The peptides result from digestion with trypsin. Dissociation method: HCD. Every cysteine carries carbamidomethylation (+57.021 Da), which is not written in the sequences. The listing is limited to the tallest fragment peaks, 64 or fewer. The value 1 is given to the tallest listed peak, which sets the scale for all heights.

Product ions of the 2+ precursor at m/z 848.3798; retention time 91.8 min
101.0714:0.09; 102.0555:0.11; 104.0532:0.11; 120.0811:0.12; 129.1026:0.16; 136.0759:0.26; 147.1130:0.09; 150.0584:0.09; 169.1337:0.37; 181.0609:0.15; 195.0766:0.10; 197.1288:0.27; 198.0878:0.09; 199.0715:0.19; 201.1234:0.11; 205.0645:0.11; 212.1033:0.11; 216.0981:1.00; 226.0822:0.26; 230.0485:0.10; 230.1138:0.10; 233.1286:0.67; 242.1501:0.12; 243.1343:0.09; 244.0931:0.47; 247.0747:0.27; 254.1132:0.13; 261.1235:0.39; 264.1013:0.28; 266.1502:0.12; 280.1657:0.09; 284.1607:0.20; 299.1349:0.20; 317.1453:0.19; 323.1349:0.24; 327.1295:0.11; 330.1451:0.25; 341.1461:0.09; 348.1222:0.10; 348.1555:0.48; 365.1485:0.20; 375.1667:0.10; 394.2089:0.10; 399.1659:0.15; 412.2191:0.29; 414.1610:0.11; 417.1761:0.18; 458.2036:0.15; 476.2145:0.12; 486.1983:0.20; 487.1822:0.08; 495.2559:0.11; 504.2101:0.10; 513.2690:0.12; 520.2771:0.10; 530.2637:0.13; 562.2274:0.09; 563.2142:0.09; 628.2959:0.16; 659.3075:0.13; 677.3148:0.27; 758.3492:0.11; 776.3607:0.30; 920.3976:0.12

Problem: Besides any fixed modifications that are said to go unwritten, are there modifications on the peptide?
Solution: None to report.

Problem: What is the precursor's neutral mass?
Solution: 1694.745 Da, obtained as 2 × (m/z − 1.00728).

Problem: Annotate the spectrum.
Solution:
150.0584  y1
264.1013  y2
365.1485  y3
776.3607  y7
244.0931  b2
341.1461  b3
504.2101  b4
920.3976  b8
247.0747  y2-NH3
348.1222  y3-NH3
562.2274  y5-H2O
563.2142  y5-NH3
758.3492  y7-H2O
226.0822  b2-H2O
323.1349  b3-H2O
486.1983  b4-H2O
487.1822  b4-NH3
102.0555  a1
216.0981  a2
476.2145  a4
266.1502  internal PVS-H2O
284.1607  internal PVS
299.1349  internal SQT-H2O
317.1453  internal SQT
330.1451  internal PYS-H2O
348.1555  internal PYS
375.1667  internal NPY
412.2191  internal PVSQ
513.2690  internal PVSQT
677.3148  internal PYSSLE
101.0714  Q immonium
104.0532  M immonium
136.0759  Y immonium

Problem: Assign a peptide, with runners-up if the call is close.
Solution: ENPYSSLEPVSQTNM 99%

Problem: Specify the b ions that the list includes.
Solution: b2, b3, b4 and b8.

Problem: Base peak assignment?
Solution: The peak at m/z 216.0981 is the ion a2, which here means the first 2 residues (EN), charge 1+, minus CO.